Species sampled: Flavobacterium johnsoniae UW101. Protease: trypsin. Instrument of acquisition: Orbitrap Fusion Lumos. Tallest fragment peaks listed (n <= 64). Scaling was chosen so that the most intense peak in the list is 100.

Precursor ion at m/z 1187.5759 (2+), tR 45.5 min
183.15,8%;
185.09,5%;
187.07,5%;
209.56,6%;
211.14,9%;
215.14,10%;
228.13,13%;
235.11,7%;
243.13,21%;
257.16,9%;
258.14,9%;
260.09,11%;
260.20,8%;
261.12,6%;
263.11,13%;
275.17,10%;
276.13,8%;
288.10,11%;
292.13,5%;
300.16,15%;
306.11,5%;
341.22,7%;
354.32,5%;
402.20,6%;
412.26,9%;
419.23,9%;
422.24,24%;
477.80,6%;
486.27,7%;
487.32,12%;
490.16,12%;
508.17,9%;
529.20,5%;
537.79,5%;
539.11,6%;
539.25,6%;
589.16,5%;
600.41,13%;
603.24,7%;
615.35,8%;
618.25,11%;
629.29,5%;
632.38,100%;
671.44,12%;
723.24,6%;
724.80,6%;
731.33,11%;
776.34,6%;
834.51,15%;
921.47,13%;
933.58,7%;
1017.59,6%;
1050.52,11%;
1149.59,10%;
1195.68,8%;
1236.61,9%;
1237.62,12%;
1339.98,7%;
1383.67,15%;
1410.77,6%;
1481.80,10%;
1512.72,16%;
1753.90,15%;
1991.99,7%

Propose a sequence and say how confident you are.
IEGFSSGAIEFSVESSDPLFQK [very high]

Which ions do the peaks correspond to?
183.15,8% int PL-CO;
185.09,5% ?;
187.07,5% int EG;
209.56,6% ?;
211.14,9% int PL;
215.14,10% a2;
228.13,13% ?;
235.11,7% int FS;
243.13,21% b2;
257.16,9% y2-H2O;
258.14,9% y2-NH3;
260.09,11% ?;
260.20,8% ?;
261.12,6% ?;
263.11,13% ?;
275.17,10% y2;
276.13,8% int FQ;
288.10,11% ?;
292.13,5% int GFS;
300.16,15% b3;
306.11,5% ?;
341.22,7% ?;
354.32,5% ?;
402.20,6% ?;
412.26,9% ?;
419.23,9% ?;
422.24,24% y3;
477.80,6% ?;
486.27,7% int PLFQ;
487.32,12% ?;
490.16,12% ?;
508.17,9% ?;
529.20,5% ?;
537.79,5% ?;
539.11,6% ?;
539.25,6% ?;
589.16,5% ?;
600.41,13% ?;
603.24,7% ?;
615.35,8% y5-NH3;
618.25,11% ?;
629.29,5% ?;
632.38,100% y5;
671.44,12% ?;
723.24,6% ?;
724.80,6% ?;
731.33,11% b8-H2O;
776.34,6% ?;
834.51,15% ?;
921.47,13% y8;
933.58,7% ?;
1017.59,6% ?;
1050.52,11% y9;
1149.59,10% y10;
1195.68,8% ?;
1236.61,9% y11;
1237.62,12% y11 isotope;
1339.98,7% ?;
1383.67,15% y12;
1410.77,6% ?;
1481.80,10% ?;
1512.72,16% y13;
1753.90,15% ?;
1991.99,7% ?

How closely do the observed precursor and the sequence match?
Error in ppm: -0.2 (calculated m/z 1187.5761).